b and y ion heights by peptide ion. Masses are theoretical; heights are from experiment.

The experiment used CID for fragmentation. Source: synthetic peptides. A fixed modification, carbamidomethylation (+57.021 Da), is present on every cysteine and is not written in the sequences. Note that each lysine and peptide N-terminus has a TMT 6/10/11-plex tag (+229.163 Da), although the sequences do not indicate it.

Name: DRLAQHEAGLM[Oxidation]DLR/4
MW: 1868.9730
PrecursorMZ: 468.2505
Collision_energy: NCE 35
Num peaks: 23
175.119 1 y1
275.636 2 y4++
288.203 39 y2
317.517 2 b6+++
332.178 1 y5++
360.689 22 y6++
384.210 25 b8+++
396.208 1 y7++
403.230 19 y3
407.243 2 b5++
440.912 9 b10+++
475.772 17 b6++
489.924 10 b11+++
501.298 1 b2
528.266 100 b12+++
540.293 7 b7++
550.265 12 y4
575.812 8 b8++
604.323 23 b9++
660.865 7 b10++
663.349 1 y5
720.371 8 y6
791.408 4 y7

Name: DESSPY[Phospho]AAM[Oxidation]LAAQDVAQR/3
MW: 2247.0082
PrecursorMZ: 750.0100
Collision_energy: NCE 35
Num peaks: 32
303.178 18 y2
345.197 8 b1
358.688 4 y6++
374.215 53 y3
394.206 4 y7++
429.725 6 y8++
473.283 24 y4
474.240 12 b2
486.267 10 y9++
559.785 41 y10++
561.272 8 b3
588.310 57 y5
595.303 10 y11++
630.822 29 y12++
648.304 29 b4
716.369 65 y6
787.406 100 y7
800.863 6 y14++
844.379 4 y15++
858.443 67 y8
887.895 8 y16++
952.416 18 y17++
971.527 24 y9
988.386 16 b6
1059.423 18 b7
1118.562 10 y10
1130.460 31 b8
1189.599 4 y11
1277.496 14 b9
1390.580 10 b10
1461.617 10 b11
1532.654 4 b12

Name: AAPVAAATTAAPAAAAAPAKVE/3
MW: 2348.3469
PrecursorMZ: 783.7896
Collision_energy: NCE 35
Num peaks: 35
301.207 1 b1
372.244 1 b2
386.742 2 y5++
493.298 2 y8++
528.816 9 y9++
564.335 9 y10++
568.366 6 b4
604.387 5 y3
612.861 19 y11++
639.403 7 b5
648.380 8 y12++
675.424 6 y4
683.898 9 y13++
710.440 13 b6
734.422 44 y14++
772.477 100 y5
820.464 3 y16++
843.514 36 y6
855.983 3 y17++
882.525 5 b8
891.502 3 y18++
914.551 24 y7
941.036 2 y19++
983.572 5 b9
985.588 10 y8
989.562 1 y20++
1052.120 7 b20++
1054.609 15 b10
1056.625 5 y9
1101.654 2 b21++
1125.646 41 b11
1127.662 7 y10
1224.715 12 y11
1293.736 1 b13
1295.752 1 y12

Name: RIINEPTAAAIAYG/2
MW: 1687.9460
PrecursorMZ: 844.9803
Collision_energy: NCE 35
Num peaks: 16
386.271 1 b1
527.316 3 b7++
562.835 7 b8++
598.353 25 b9++
612.439 2 b3
633.872 95 b10++
690.414 64 b11++
726.482 100 b4
807.464 26 b13++
855.525 7 b5
1053.625 1 b7
1124.662 3 b8
1195.700 4 b9
1266.737 10 b10
1379.821 4 b11
1450.858 3 b12

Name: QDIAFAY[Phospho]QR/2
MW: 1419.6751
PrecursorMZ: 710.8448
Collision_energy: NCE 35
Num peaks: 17
303.178 2 y2
358.229 13 b1
473.256 100 b2
474.721 19 y7++
532.234 1 y8++
546.207 8 y3
586.340 26 b3
617.244 13 y4
657.377 32 b4
764.313 22 y5
804.445 31 b5
835.350 34 y6
875.482 20 b6
948.434 74 y7
1063.461 21 y8
1118.512 8 b7
1246.571 14 b8

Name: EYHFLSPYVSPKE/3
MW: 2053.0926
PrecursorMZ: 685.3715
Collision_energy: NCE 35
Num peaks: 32
301.689 7 y3++
330.171 18 b3++
345.205 6 y4++
359.213 4 b1
403.705 44 b4++
460.247 27 b5++
476.271 3 y6++
503.763 68 b6++
505.318 17 y2
522.276 7 b2
524.797 95 y7++
552.290 10 b7++
568.313 31 y8++
602.371 84 y3
624.855 7 y9++
633.821 100 b8++
659.335 38 b3
689.403 25 y4
698.390 2 y10++
726.872 43 b10++
766.919 2 y11++
775.398 2 b11++
788.472 40 y5
806.403 14 b4
848.451 2 y12++
919.488 37 b5
951.535 23 y6
954.027 5 b12++
1006.520 60 b6
1048.588 48 y7
1135.620 19 y8
1248.704 2 y9

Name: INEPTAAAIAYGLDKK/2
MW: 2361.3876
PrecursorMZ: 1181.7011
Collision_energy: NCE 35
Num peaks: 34
343.254 6 b1
376.276 35 y1
457.297 15 b2
586.340 40 b3
683.393 18 b4
733.534 100 y2
754.466 4 y10++
784.440 16 b5
789.985 7 y11++
840.508 16 y12++
848.561 24 y3
855.477 18 b6
889.035 21 y13++
926.514 29 b7
953.556 18 y14++
961.645 10 y4
994.067 35 b15++
997.552 43 b8
1010.578 31 y15++
1018.666 53 y5
1110.636 53 b9
1181.673 3 b10
1252.767 44 y7
1344.736 24 b11
1365.851 22 y8
1401.758 13 b12
1436.888 13 y9
1507.925 24 y10
1514.842 9 b13
1578.962 9 y11
1629.869 62 b14
1680.010 6 y12
1777.062 47 y13
1987.126 13 b15

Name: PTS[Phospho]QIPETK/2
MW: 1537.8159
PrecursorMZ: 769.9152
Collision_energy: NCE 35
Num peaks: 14
376.276 8 y1
428.271 5 b2
477.323 17 y2
595.269 2 b3
606.366 2 y3
703.419 100 y4
723.328 7 b4
816.503 11 y5
836.412 49 b5
944.561 17 y6
1062.507 6 b7
1111.560 2 y7
1163.555 1 b8
1212.607 2 y8

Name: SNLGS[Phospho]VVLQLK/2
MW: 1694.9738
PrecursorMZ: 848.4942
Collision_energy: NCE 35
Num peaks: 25
317.202 8 b1
376.276 92 y1
415.289 2 y5++
431.245 24 b2
489.360 61 y2
544.329 27 b3
548.322 8 y7++
576.833 49 y8++
601.351 26 b4
617.418 49 y3
633.375 2 y9++
690.397 12 y10++
730.502 67 y4
768.349 18 b5
829.571 100 y5
867.417 3 b6
928.639 73 y6
966.486 49 b7
1079.570 31 b8
1095.638 12 y7
1152.659 11 y8
1207.629 30 b9
1265.743 10 y9
1320.713 34 b10
1379.786 6 y10

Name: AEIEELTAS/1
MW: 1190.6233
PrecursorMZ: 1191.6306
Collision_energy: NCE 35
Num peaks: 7
430.250 13 b2
543.334 12 b3
672.377 29 b4
801.419 80 b5
914.503 100 b6
1015.551 84 b7
1086.588 64 b8